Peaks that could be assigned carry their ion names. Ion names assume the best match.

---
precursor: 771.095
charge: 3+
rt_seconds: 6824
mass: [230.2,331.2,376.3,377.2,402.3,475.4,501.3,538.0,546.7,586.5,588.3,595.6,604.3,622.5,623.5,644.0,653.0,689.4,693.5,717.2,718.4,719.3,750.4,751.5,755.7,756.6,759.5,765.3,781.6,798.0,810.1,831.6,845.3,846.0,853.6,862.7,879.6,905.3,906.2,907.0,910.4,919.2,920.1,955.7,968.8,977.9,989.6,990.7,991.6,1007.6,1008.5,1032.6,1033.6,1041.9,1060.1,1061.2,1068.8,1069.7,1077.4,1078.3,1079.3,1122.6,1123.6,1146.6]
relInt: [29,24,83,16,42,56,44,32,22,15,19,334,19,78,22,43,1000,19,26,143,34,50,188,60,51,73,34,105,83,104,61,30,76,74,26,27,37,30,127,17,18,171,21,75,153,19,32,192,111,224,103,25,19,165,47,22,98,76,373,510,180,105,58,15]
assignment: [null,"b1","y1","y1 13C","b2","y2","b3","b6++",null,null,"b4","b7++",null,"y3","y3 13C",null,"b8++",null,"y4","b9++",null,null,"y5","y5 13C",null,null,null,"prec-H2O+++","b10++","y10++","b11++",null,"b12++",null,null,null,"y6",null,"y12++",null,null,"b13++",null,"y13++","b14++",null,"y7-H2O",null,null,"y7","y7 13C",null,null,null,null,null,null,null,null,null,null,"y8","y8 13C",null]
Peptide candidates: {"[TMT6plex]-TAVSEK[TMT6plex]DDQEGAFVK[TMT6plex]": 0.99}
Formula: C93[13C]12H170N21[15N]3O33; Calculated mass: 2310.2676 Da; Intensity explained: 60%; Species: Rattus norvegicus; Precursor neutral mass: 2310.263 Da; Termini: one end was not made by the enzyme; Order not shown by the fragments: none

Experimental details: Sample species: Rattus norvegicus. The sample: strain: Han Wistar (RjHan:WI); time: 12 weeks on diet; diet: CDAA and CSAA animals mixed in one TMT plex. Cleaved with trypsin. Data were collected with CID fragmentation on Orbitrap Fusion Lumos. MS2 resolution: low (0.5 m/z tolerance).